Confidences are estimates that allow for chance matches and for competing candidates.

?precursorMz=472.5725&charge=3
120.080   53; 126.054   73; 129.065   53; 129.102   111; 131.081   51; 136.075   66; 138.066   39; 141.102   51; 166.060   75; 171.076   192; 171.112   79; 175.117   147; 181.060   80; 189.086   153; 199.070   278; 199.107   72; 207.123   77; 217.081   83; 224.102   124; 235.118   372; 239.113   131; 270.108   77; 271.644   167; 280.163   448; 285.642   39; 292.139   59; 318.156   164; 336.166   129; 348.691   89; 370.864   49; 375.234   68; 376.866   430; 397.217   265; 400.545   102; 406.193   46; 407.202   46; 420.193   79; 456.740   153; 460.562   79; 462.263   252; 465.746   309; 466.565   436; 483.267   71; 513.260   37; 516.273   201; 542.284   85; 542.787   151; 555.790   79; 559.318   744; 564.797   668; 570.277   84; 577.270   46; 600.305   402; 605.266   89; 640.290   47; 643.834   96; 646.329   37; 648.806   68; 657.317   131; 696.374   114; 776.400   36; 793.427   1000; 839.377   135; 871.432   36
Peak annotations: 171.112 = internal-PT-CO, 175.117 = y1, 189.086 = a2, 199.070 = b2-H2O, 199.107 = internal-PT, 207.123 = internal-HP-CO, 217.081 = b2, 235.118 = internal-HP, 239.113 = internal-TH, 270.108 = b3-H2O, 280.163 = y5 2+, 318.156 = internal-PTH-H2O, 336.166 = internal-PTH, 348.691 = y6 2+, 375.234 = y3, 376.866 = y10 3+, 397.217 = y7 2+, 400.545 = y11 3+, 407.202 = internal-APTH, 420.193 = b8-H2O 2+, 456.740 = y8-H2O 2+, 462.263 = y4, 465.746 = y8 2+, 466.565 = prec-H2O 3+, 516.273 = y9 2+, 555.790 = y10-H2O 2+, 559.318 = y5, 564.797 = y10 2+, 570.277 = internal-PTHPH, 605.266 = b6-H2O, 643.834 = y12 2+, 696.374 = y6, 776.400 = y7-NH3, 793.427 = y7, 839.377 = b8-H2O
First choice: ESAPTHPHPSTVR
Match probability: 99%
PTMs: none | Molecular formula: C60H94N20O20 | Theoretical neutral mass: 1414.6953 Da | Precursor mass error: +0.2 ppm | Share of listed intensity explained: 75% | Cleavages seen: 11 of 12 | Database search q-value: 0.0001 | Protein's organism: Caenorhabditis elegans | Measured neutral mass: 1414.696 Da

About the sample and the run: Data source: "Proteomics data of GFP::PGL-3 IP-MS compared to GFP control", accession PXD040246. This one is from Caenorhabditis elegans. Recorded for this sample: material: embryos; treatment: heat stress (26 °C); extract: GFP-Trap immunoprecipitation. Protease for the digest: trypsin. Recorded with HCD fragmentation (instrument: Orbitrap Exploris 480).